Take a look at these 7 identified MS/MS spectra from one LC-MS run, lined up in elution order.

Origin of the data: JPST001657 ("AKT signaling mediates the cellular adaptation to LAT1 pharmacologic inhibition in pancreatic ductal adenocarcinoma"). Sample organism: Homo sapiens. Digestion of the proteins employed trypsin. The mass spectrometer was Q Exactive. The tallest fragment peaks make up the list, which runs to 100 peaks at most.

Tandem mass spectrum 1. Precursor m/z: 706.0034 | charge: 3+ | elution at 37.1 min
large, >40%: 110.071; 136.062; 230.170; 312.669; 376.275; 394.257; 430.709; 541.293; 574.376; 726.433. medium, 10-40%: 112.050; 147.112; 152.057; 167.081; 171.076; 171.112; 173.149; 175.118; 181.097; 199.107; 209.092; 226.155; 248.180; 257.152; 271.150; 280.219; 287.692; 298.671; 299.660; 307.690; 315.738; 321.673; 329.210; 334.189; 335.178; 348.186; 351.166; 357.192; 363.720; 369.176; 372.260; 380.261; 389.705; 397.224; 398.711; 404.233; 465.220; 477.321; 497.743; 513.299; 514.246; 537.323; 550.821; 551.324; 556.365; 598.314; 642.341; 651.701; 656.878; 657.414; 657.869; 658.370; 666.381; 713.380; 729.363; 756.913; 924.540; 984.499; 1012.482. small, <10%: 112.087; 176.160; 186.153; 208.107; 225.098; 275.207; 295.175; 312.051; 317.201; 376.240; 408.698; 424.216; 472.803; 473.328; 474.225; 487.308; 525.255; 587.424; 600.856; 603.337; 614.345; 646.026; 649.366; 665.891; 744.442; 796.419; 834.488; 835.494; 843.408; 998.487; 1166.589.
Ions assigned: 376.275 is y1, 477.321 is y2, 574.376 is y3, 287.692 is y3 2+, 317.201 is b1, 404.233 is b2, 541.293 is b3, 271.150 is b3 2+, 642.341 is b4, 321.673 is b4 2+, 713.380 is b5, 357.192 is b5 2+, 430.709 is b6 2+, 474.225 is b7 2+, 556.365 is y3-H2O, 657.414 is y4-H3PO4, 329.210 is y4-H3PO4 2+, 744.442 is y5-H3PO4, 312.669 is b4-H2O 2+, 348.186 is b5-H2O 2+, 796.419 is b6-CH4SO, 465.220 is b7-H2O 2+, 1012.482 is b8-CH4SO, 376.240 is a2, 513.299 is a3, 614.345 is a4, 110.071 is immonium H, 230.170 is whole tag
Candidate: [TMT6plex]-SSHTAM[Oxidation]SEPTST[Phospho]PTK[TMT6plex]
Certainty: 0.95
Alternative assignments: -
Monoisotopic mass: 2114.9961 Da; Share of listed intensity explained: 43%; Taxon: Homo sapiens

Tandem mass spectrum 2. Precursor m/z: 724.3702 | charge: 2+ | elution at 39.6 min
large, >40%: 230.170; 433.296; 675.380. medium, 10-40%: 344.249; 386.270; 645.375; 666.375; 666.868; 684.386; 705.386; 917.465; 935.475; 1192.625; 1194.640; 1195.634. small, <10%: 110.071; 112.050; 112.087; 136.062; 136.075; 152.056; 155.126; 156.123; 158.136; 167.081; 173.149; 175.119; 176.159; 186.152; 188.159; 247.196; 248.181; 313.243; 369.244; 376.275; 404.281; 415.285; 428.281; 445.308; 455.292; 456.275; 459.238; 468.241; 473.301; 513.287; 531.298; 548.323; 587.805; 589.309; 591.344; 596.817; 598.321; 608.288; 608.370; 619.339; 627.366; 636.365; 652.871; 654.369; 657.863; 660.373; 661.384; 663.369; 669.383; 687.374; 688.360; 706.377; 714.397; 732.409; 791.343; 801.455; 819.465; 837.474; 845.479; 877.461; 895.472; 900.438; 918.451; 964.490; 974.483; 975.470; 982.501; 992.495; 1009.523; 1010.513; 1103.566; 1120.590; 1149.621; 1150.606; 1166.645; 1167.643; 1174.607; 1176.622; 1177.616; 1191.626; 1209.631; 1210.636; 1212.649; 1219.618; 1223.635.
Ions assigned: 376.275 is y1, 433.296 is y2, 548.323 is y3, 645.375 is y4, 386.270 is b1, 473.301 is b2, 636.365 is b3, 415.285 is y2-H2O, 531.298 is y3-NH3, 627.366 is y4-H2O, 714.397 is y5-H3PO4, 877.461 is y6-H3PO4, 964.490 is y7-H3PO4, 455.292 is b2-H2O, 456.275 is b2-NH3, 619.339 is b3-NH3, 705.386 is b4-H3PO4, 917.465 is b6-H3PO4, 459.238 is b6-H3PO4 2+, 974.483 is b7-H3PO4, 445.308 is a2, 608.370 is a3, 675.380 is p-H3PO4 2+, 112.087 is immonium R-NH3, 136.075 is immonium Y, 230.170 is whole tag
Candidate: [TMT6plex]-RSYS[Phospho]PDGK[TMT6plex]
Certainty: 0.99
Alternative assignments: -
Monoisotopic mass: 1446.7274 Da; Share of listed intensity explained: 50%; Taxon: Homo sapiens

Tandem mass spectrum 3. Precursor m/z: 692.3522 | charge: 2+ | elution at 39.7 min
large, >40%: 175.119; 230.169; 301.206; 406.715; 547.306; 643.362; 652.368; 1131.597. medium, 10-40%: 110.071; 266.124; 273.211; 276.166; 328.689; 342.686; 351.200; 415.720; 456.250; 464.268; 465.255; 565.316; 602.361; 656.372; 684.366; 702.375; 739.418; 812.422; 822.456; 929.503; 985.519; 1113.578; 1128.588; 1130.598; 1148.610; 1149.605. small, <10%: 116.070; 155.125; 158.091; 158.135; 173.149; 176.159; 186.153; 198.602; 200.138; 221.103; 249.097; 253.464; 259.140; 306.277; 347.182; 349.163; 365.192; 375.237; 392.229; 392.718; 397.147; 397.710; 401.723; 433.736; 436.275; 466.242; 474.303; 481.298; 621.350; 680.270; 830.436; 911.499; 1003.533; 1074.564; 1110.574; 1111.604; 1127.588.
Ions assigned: 175.119 is y1, 276.166 is y2, 375.237 is y3, 474.303 is y4, 602.361 is y5, 739.418 is y6, 301.206 is b1, 464.268 is b2, 158.091 is y1-NH3, 259.140 is y2-NH3, 822.456 is y7-H3PO4, 985.519 is y8-H3PO4, 547.306 is b3-H3PO4, 684.366 is b4-H3PO4, 342.686 is b4-H3PO4 2+, 812.422 is b5-H3PO4, 406.715 is b5-H3PO4 2+, 911.499 is b6-H3PO4, 456.250 is b6-H3PO4 2+, 1111.604 is b8-H3PO4, 273.211 is a1, 436.275 is a2, 643.362 is p-H3PO4 2+, 266.124 is internal HQ, 365.192 is internal HQV, 110.071 is immonium H, 230.169 is whole tag
Candidate: [TMT6plex]-AYT[Phospho]HQVVTR
Certainty: 0.99
Alternative assignments: -
Monoisotopic mass: 1382.6911 Da; Share of listed intensity explained: 53%; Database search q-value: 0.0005; Taxon: Homo sapiens

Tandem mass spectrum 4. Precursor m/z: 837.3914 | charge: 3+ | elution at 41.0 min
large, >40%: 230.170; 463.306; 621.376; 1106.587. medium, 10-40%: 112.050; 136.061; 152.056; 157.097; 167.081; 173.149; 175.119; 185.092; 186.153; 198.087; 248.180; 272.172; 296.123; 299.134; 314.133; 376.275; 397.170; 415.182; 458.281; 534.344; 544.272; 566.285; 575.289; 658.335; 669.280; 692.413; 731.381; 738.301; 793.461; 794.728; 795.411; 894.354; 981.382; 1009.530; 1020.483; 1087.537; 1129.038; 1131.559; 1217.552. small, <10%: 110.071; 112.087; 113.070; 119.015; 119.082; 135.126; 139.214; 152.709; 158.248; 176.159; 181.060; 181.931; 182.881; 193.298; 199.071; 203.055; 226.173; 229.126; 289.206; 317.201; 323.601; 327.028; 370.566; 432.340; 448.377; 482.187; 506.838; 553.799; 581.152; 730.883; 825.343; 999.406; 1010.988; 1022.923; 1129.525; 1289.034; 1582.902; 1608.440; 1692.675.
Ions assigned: 376.275 is y1, 463.306 is y2, 534.344 is y3, 621.376 is y4, 692.413 is y5, 793.461 is y6, 1009.530 is y8, 1106.587 is y9, 553.799 is y9 2+, 317.201 is b1, 669.280 is b4, 658.335 is b5-H3PO4, 738.301 is b5-H2O, 1020.483 is b9-H3PO4, 289.206 is a1, 296.123 is internal PSE-H2O, 314.133 is internal PSE, 415.182 is internal PSET, 230.170 is whole tag
Candidate: [TMT6plex]-SS[Phospho]QGSSSSTQSAPSETASASK[TMT6plex]
Certainty: 0.95
Alternative assignments: -
Monoisotopic mass: 2509.1587 Da; Share of listed intensity explained: 40%; Taxon: Homo sapiens

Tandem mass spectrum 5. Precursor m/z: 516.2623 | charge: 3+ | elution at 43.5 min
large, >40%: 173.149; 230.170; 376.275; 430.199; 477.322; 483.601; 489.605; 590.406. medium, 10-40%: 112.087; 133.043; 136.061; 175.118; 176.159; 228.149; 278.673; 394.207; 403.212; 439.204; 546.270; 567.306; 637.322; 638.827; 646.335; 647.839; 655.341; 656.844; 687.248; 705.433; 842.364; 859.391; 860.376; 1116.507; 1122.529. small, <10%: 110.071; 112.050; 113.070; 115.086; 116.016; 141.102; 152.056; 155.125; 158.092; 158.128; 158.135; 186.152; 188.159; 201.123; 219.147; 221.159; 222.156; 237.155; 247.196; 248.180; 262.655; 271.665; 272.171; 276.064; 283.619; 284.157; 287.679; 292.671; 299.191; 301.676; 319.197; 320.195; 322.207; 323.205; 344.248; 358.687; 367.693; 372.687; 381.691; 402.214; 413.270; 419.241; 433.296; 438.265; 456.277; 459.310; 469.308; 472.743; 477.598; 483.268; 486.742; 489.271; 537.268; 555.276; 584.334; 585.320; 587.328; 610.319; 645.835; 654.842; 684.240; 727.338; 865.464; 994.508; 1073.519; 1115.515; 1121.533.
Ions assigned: 376.275 is y1, 477.322 is y2, 590.406 is y3, 705.433 is y4, 865.464 is y5, 994.508 is y6, 459.310 is y2-H2O, 228.149 is b2-H3PO4 2+, 584.334 is b3-H3PO4, 292.671 is b3-H3PO4 2+, 372.687 is b4-H3PO4 2+, 859.391 is b5-H3PO4, 430.199 is b5-H3PO4 2+, 486.742 is b6-H3PO4 2+, 1073.519 is b7-H3PO4, 537.268 is b7-H3PO4 2+, 483.601 is p-H3PO4 3+, 112.087 is immonium R-NH3, 133.043 is immonium C(cam), 230.170 is whole tag
Candidate: [TMT6plex]-S[Phospho]REC[Carbamidomethyl]DITK[TMT6plex]
Certainty: 0.99
Alternative assignments: -
Monoisotopic mass: 1545.7628 Da; Share of listed intensity explained: 40%; Taxon: Homo sapiens

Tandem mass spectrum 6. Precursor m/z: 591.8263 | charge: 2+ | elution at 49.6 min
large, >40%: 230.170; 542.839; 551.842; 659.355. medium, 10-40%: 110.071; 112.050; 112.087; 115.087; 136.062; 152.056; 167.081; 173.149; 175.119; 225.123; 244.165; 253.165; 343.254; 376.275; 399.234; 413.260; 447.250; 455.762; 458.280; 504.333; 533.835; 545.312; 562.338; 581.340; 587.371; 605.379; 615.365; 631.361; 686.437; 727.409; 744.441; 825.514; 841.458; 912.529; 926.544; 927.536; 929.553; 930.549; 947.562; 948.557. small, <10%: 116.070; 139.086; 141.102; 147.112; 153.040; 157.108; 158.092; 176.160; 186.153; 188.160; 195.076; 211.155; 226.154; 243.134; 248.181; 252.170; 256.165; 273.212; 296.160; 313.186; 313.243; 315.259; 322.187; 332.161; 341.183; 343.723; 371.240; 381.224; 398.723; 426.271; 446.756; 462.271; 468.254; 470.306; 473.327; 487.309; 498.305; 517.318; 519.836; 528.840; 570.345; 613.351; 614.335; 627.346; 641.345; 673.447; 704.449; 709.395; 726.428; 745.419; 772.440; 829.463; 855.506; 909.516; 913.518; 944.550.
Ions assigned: 376.275 is y1, 504.333 is y2, 243.134 is b2, 399.234 is b3, 498.305 is b4, 487.309 is y2-NH3, 587.371 is y3-H3PO4, 686.437 is y4-H3PO4, 343.723 is y4-H3PO4 2+, 225.123 is b2-H2O, 381.224 is b3-H2O, 581.340 is b5-H3PO4, 709.395 is b6-H3PO4, 371.240 is a3, 470.306 is a4, 542.839 is p-H3PO4 2+, 112.087 is immonium R-NH3, 230.170 is whole tag
Candidate: [Acetyl]-SIRVT[Phospho]QK[TMT6plex]
Certainty: 0.98
Alternative assignments: -
Monoisotopic mass: 1181.6372 Da; Share of listed intensity explained: 30%; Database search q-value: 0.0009; Taxon: Homo sapiens

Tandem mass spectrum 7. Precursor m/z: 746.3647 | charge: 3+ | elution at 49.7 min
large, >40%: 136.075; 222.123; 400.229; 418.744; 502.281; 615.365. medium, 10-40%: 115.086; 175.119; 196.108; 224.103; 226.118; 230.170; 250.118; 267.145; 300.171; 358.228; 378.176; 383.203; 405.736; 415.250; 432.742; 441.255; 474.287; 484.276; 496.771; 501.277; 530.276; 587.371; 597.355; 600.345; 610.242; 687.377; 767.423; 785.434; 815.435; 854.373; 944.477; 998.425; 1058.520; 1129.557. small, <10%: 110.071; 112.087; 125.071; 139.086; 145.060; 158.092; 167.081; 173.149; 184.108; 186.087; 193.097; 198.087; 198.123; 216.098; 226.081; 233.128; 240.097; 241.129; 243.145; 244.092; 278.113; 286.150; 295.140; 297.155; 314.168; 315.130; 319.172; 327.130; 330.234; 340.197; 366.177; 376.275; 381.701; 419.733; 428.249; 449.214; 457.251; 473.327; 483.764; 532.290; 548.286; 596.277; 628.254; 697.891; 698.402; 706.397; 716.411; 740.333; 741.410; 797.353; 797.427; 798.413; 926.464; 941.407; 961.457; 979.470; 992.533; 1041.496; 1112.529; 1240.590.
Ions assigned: 175.119 is y1, 400.229 is y3, 501.277 is y4, 600.345 is y5, 687.377 is y6, 815.435 is y7, 944.477 is y8, 1058.520 is y9, 1129.557 is y10, 358.228 is b1, 415.250 is b2, 502.281 is b3, 615.365 is b4, 716.411 is b5, 158.092 is y1-NH3, 286.150 is y2-NH3, 383.203 is y3-NH3, 797.427 is y7-H2O, 798.413 is y7-NH3, 926.464 is y8-H2O, 1041.496 is y9-NH3, 1112.529 is y10-NH3, 1240.590 is y11-NH3, 484.276 is b3-H2O, 597.355 is b4-H2O, 698.402 is b5-H2O, 785.434 is b6-H3PO4, 330.234 is a1, 474.287 is a3, 587.371 is a4, 145.060 is internal GS, 186.087 is internal AN, 198.087 is internal QS-H2O, 198.123 is internal PQ-CO, 216.098 is internal QS, 226.081 is internal NE-H2O, 226.118 is internal PQ, 244.092 is internal NE, 297.155 is internal PQA, 315.130 is internal ANE, 112.087 is immonium R-NH3, 230.170 is whole tag
Candidate: [TMT6plex]-QGSITS[Phospho]PQANEQSVTPQR
Certainty: 0.98
Alternative assignments: -
Monoisotopic mass: 2236.0688 Da; Share of listed intensity explained: 55%; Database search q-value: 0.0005; Taxon: Homo sapiens